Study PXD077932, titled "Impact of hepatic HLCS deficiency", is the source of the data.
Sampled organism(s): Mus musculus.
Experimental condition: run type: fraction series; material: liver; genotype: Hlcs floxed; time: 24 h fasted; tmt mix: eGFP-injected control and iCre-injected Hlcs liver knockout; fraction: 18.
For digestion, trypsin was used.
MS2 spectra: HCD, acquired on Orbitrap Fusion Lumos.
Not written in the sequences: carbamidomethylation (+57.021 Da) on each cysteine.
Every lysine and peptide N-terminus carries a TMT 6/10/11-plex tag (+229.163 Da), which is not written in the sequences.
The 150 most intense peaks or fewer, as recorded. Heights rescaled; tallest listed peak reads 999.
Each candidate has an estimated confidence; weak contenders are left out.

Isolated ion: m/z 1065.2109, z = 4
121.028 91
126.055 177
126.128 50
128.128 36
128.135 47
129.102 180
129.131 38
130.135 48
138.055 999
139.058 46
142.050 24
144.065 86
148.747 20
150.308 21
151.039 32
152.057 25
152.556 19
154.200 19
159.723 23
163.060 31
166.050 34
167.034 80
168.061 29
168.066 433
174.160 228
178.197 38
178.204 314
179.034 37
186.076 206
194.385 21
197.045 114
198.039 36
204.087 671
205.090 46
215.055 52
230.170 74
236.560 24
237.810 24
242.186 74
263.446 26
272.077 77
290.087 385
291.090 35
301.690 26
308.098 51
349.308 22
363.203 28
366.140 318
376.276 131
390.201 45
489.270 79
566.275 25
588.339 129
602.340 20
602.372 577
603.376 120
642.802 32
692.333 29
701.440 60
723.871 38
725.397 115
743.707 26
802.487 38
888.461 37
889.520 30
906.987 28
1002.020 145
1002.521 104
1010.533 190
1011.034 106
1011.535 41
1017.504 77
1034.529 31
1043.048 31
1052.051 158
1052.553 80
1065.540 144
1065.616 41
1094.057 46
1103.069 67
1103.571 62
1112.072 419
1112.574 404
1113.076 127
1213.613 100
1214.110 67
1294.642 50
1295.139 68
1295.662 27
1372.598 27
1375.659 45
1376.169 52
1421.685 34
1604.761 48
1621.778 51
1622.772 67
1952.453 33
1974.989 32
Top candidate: CVVHYEN[Glycan:HexNAc4Hex5NeuGc2]STVPEK via the M+1 peak, 0.90
Modified residues: an N-glycan of composition HexNAc4Hex5NeuGc2 on N7 | Calculated monoisotopic mass: 4255.8124 Da | Share of listed intensity explained: 67% | Bonds covered: 11 of 12 | Source protein: Haptoglobin (Hp, Q61646) | Residues: 250-262 | Organism: Mus musculus | Residues the ladder does not order: P11-E12
Assigned peaks: 126.128 reporter ion, 128.128 reporter ion, 128.135 reporter ion, 129.131 reporter ion, 130.135 reporter ion, 138.055 HexNAc fragment oxonium, 139.058 HexNAc fragment oxonium+i, 144.065 HexNAc fragment oxonium, 168.066 HexNAc-2H2O oxonium, 186.076 HexNAc-H2O oxonium, 204.087 HexNAc oxonium, 205.090 HexNAc oxonium+i, 230.170 whole tag, 290.087 NeuGc-H2O oxonium, 291.090 NeuGc-H2O oxonium+i, 301.690 y3^2, 308.098 NeuGc oxonium, 363.203 b4^2, 366.140 HexHexNAc oxonium, 376.276 y1, 390.201 b1, 489.270 b2, 566.275 b7^2, 588.339 b3, 602.372 y3, 603.376 y3+i, 701.440 y4, 725.397 b4, 802.487 y5, 888.461 b5, 889.520 y6, 1010.533 Y0^2, 1011.034 Y0^2+i, 1011.535 Y0^2+2i, 1017.504 b6, 1112.072 Y1^2, 1112.574 Y1^2+i, 1113.076 Y1^2+2i, 1213.613 Y2^2, 1214.110 Y2^2+i, 1294.642 Y3^2, 1295.139 Y3^2+i, 1295.662 y9, 1375.659 Y4^2, 1376.169 Y4^2+i